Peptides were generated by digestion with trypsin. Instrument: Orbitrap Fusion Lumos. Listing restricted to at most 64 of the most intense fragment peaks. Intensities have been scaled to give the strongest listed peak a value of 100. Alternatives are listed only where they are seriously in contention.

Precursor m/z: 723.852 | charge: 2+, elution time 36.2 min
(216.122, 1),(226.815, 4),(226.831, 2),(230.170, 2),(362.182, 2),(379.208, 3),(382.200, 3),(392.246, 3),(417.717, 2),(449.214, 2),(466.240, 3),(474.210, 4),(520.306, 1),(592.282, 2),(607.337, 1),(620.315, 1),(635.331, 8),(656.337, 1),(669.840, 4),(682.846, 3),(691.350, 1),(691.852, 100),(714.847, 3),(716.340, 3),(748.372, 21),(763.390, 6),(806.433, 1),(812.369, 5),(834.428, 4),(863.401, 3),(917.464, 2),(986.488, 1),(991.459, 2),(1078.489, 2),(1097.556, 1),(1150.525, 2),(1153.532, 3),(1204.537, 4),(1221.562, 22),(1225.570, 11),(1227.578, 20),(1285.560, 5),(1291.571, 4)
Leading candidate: [TMTpro]-SQN[Deamidated]GAAM[Oxidation]SFGR
Posterior probability: 99%
Theoretical neutral mass: 1445.6894 Da
Observed mass: 1445.689 Da
Fragment annotation: y3 = 379.208, y4 = 466.240, y8 = 812.369, b1 = 392.246, b2 = 520.306, b3 = 635.331, b5 = 763.390, b6 = 834.428, y3-NH3 = 362.182, y4-NH3 = 449.214, y6-CH4SO = 620.315, y7-CH4SO = 691.350, y8-CH4SO = 748.372, y9-CH4SO = 863.401, y10-CH4SO = 991.459, b7-CH4SO = 917.464, a3 = 607.337, a6 = 806.433, precursor-CH4SO++ = 691.852, precursor-H2O++ = 714.847